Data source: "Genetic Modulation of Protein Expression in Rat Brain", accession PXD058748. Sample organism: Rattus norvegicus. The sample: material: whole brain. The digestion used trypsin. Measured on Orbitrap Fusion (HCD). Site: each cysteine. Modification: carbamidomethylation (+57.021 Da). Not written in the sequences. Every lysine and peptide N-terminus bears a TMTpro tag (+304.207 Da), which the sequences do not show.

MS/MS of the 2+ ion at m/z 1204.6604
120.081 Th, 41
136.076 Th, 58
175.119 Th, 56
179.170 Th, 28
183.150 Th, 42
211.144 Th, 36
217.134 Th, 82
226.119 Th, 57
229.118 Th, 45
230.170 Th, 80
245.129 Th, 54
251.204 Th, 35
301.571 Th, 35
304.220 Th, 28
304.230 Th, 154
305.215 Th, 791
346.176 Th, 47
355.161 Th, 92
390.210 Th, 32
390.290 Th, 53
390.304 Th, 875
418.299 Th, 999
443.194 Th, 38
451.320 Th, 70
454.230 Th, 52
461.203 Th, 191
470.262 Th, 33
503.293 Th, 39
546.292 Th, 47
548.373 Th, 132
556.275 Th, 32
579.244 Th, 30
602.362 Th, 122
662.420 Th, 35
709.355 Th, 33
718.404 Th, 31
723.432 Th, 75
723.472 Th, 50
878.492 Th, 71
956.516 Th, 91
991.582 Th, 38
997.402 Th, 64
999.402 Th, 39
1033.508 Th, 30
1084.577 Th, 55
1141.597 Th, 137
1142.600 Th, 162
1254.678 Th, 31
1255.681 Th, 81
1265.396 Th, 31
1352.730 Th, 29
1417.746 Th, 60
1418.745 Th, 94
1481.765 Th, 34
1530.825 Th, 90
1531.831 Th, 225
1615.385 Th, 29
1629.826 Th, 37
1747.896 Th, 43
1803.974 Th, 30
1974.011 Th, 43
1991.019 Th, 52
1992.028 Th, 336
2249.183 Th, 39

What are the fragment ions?
418.30 = b1; 390.30 = a1; 305.22 = intact tag; 461.20 = internal PFTD; 1142.60 = y11 M+1; 1141.60 = y11; 602.36 = y5; 1418.75 = y13 M+1; 355.16 = internal PQE; 956.52 = y8; 1530.83 = y14; 217.13 = internal PF-CO; 878.49 = b5; 1417.75 = y13; 136.08 = Y immonium; 226.12 = internal PQ; 175.12 = y1; 1084.58 = y10; 245.13 = internal PF; 1991.02 = y18; 454.23 = internal PQEV; 346.18 = internal PFT; 229.12 = internal DI; 1974.01 = y18-NH3; 120.08 = F immonium; 503.29 = y4; 991.58 = b6; 662.42 = b3; 470.26 = internal QEVL; 390.21 = y3; 1254.68 = y12

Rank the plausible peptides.
IPFTDIYIGGAPQEVLQSR - very strong

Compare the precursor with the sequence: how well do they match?
Error in ppm: -0.4 (calculated m/z 1204.6609).

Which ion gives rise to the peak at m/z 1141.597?
What appears at m/z 1141.597 is y11, namely the last 11 residues (GGAPQEVLQSR), charge 1+.